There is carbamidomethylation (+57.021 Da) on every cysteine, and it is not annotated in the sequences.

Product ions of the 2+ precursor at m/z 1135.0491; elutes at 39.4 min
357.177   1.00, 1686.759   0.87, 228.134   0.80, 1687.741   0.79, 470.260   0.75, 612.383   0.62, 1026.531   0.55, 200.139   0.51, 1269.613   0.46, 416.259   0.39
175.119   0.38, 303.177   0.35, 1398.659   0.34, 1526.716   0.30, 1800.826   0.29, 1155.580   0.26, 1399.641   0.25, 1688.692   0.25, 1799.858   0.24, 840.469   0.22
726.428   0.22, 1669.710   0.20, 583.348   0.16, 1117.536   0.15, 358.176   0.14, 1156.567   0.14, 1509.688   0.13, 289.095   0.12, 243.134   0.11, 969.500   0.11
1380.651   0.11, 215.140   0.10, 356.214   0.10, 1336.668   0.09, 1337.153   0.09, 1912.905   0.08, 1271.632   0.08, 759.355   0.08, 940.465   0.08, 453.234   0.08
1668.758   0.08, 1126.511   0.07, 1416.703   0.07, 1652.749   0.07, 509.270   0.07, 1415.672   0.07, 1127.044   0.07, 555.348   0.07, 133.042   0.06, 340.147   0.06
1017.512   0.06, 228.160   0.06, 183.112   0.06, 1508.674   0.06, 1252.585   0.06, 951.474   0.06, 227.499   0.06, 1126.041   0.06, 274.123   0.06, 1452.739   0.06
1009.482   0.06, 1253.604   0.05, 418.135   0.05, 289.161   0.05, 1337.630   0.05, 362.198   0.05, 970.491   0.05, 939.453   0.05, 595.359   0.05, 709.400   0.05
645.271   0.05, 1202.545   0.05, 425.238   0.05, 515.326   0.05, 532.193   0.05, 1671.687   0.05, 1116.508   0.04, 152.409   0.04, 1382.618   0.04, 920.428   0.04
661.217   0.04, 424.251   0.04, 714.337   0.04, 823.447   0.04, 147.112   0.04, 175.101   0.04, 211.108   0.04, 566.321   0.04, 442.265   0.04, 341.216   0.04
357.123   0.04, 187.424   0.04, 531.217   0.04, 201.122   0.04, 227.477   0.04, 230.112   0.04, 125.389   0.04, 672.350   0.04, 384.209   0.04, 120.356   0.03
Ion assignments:
175.119: y1
303.177: y2
416.259: y3
515.326: y4
612.383: y5
726.428: y6
840.469: y7
969.500: y8
1026.531: y9
1155.580: y10
1269.613: y11
1398.659: y12
1526.716: y13
1686.759: y14
1799.858: y15
1912.905: y16
228.134: b2
357.177: b3
470.260: b4
583.348: b5
595.359: y5-NH3
709.400: y6-NH3
823.447: y7-NH3
1252.585: y11-NH3
1380.651: y12-H2O
1509.688: y13-NH3
1668.758: y14-H2O
1669.710: y14-NH3
211.108: b2-NH3
340.147: b3-NH3
453.234: b4-NH3
566.321: b5-NH3
200.139: a2
442.265: a4
555.348: a5
1126.041: precursor-H2O++
215.140: IE-CO internal
243.134: IE internal
274.123: IC internal
289.095: CQ internal
341.216: VLQ internal
133.042: imm C(cam)
Suggested sequence: NIELICQENEGENNPVLQR, very strong, 99%
PTMs: only the fixed ones
Calculated monoisotopic mass: 2268.0805 Da
Intensity explained: 68%
Bonds covered: 17 of 18
Protein's organism: Bos taurus
Measured neutral mass: 2268.084 Da
Residues whose order the peaks leave open: N1-I2

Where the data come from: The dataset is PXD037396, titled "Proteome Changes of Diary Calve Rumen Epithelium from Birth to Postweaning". The sample under study is from Bos taurus. Recorded for this sample: strain: Holstein; material: rumen epithelium. Enzyme used for proteolysis: trypsin. The measurements used Q Exactive HF as the mass spectrometer and HCD for fragmentation.